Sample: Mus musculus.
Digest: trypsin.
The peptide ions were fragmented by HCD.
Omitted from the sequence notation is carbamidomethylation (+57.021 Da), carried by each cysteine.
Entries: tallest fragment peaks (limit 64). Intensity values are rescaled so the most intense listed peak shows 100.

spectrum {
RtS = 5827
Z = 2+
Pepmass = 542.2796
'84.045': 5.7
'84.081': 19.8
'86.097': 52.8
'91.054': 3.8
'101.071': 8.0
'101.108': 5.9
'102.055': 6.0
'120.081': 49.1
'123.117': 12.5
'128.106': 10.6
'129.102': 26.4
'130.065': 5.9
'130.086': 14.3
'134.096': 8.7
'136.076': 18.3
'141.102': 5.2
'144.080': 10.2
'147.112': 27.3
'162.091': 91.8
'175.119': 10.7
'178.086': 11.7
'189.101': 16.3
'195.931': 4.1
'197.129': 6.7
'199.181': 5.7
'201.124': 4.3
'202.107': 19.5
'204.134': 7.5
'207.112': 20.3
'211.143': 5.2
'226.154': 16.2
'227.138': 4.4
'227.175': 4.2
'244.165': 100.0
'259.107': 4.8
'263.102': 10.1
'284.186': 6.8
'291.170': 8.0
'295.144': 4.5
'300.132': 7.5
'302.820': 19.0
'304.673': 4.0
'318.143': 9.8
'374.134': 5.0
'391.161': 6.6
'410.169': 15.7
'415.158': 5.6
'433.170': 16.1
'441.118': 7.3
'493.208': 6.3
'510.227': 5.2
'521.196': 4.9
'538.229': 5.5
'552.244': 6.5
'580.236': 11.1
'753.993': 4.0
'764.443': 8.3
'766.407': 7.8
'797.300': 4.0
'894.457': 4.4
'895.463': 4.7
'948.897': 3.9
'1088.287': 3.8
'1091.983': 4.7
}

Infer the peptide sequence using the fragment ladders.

The precursor is at m/z 542.2796, its charge is 2+, and its neutral mass is 1082.545 Da.

y ladder as read from the C-terminus, with water plus a proton (19.018) as the base:
y1 147.112: +128.094 = K
y2 244.165: +97.053 = P
y? 766.407: +522.242 = an unassigned stretch
y? 894.457: +128.050 = Q
MH+ - last y ion: 189.09 = F with the terminal +42.01

Start at 1.007 (a proton) and follow the b series from the N-terminus:
b2 318.143: +317.136 = a gap that may be M + W (this step gives no order)
b3 433.170: +115.027 = D
b4 580.236: +147.066 = F

b 580.236 plus y 244.165 differs from the neutral mass plus two protons by 260.16 = a gap that may be F + L/I (this step gives no order)

These singly charged ions give only part of the sequence: [Acetyl]-FQDF{260.16}PK.

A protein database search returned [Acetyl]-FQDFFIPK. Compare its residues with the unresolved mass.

Gap 260.16 -> FI (260.152)
Peptide mass: 1082.544 Da (calculated).

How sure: high, 90%
Fragment annotation: 84.045 (immonium Q-NH3), 84.081 (immonium K-NH3), 86.097 (immonium L/I), 101.071 (immonium Q), 101.108 (immonium K), 120.081 (immonium F), 129.102 (y1-H2O), 130.086 (y1-NH3), 147.112 (y1), 162.091 (a1), 211.143 (internal IP), 226.154 (y2-H2O), 227.138 (y2-NH3), 244.165 (y2), 263.102 (internal DF), 295.144 (internal FF), 300.132 (b2-H2O), 318.143 (b2), 391.161 (internal QDF), 410.169 (internal DFF), 415.158 (b3-H2O), 433.170 (b3), 538.229 (internal QDFF), 552.244 (a4), 580.236 (b4), 766.407 (y6), 894.457 (y7), 895.463 (y7 13C)